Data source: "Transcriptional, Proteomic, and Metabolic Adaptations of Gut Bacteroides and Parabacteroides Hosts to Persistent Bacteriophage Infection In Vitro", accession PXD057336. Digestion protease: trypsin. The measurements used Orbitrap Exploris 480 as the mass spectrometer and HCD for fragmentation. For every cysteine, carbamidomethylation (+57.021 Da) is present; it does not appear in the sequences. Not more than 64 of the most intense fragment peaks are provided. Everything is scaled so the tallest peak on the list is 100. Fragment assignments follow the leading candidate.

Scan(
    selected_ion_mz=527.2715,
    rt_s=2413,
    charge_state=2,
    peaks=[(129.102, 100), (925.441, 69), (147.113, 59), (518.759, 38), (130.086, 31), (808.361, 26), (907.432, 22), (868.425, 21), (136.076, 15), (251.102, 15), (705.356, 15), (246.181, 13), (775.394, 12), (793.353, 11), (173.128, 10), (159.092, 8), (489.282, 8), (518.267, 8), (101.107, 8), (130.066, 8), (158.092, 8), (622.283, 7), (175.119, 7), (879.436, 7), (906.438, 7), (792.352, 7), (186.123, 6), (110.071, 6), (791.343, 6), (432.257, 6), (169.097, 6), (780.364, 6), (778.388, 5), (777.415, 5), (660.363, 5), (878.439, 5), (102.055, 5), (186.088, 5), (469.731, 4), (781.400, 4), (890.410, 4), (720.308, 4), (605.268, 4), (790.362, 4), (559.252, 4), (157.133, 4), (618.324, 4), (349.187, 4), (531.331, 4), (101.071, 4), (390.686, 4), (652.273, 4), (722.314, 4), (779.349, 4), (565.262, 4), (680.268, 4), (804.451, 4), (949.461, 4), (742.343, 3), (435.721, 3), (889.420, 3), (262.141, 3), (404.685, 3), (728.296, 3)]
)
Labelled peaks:
- y1 +K, 147.113
- y2 +V, 246.181
- y3 +W, 432.257
- y4 +G, 489.282
- y5 +E, 618.324
- y6 +S, 705.356
- y7 +Y, 868.425
- y8 +G, 925.441
- b2 +KG, 186.123
- b3 +Y, 349.187
- b5 +SE, 565.262
- b6 +G, 622.283
- b7 +W, 808.361
- b7++, 404.685
- b8 +V, 907.432
- y1-H2O, 129.102
- y1-NH3, 130.086
- b2-NH3, 169.097
- b7-NH3, 791.343
- b8-H2O, 889.420
- b8-NH3, 890.410
- a1, 101.107
- a7, 780.364
- a8, 879.436
- prec-H2O++, 518.267
- prec-NH3++, 518.759
- internal YS, 251.102
- immonium E, 102.055
- immonium Y, 136.076
- immonium W, 159.092
Candidates:
  KGYSEGWVK [very high, 99%]
Elemental formula: C49H72N12O14
Calculated monoisotopic mass: 1052.5291 Da
Share of listed intensity explained: 75%
Cleavages seen: 8 of 8
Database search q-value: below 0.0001